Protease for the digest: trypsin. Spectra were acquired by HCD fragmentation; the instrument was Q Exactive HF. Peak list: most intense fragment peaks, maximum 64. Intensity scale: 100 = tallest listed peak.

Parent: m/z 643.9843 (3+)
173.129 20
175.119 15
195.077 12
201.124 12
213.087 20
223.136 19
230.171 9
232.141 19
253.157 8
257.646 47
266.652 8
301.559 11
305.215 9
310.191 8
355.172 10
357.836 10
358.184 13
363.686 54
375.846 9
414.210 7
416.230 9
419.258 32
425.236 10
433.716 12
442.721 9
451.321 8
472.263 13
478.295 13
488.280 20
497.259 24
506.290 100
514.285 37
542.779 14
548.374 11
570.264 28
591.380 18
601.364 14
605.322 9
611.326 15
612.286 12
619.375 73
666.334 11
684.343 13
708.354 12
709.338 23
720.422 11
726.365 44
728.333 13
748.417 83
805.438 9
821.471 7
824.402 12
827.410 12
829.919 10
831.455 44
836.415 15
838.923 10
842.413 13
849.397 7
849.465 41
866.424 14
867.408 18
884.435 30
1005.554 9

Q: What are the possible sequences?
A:
1) (tmtpro)-NSLETVGTPDS(ph)GRGR | 0.99

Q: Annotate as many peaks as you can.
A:
506.290 b2
748.417 b4
619.375 b3
363.686 y7-H3PO4++
257.646 y5-H3PO4++
831.455 b5-H2O
726.365 y7-H3PO4
849.465 b5
514.285 y5-H3PO4
419.258 b1
884.435 y9-H3PO4
213.087 internal-PD
488.280 b2-H2O
173.129 internal-SL-CO
232.141 y2
223.136 y4++
591.380 a3
175.119 y1
611.326 prec-H3PO4+++
542.779 y11-H3PO4++
601.364 b3-H2O
478.295 a2
827.410 y8-H3PO4
201.124 internal-SL
720.422 a4
442.721 y9-H3PO4++
305.215 intact tag
1005.554 b7
414.210 y8-H3PO4++
821.471 a5

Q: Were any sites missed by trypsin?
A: 1: after R13.

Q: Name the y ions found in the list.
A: y1, y2 and y4.

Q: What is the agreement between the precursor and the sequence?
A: Theory gives m/z 643.9832; the error is then +1.7 ppm.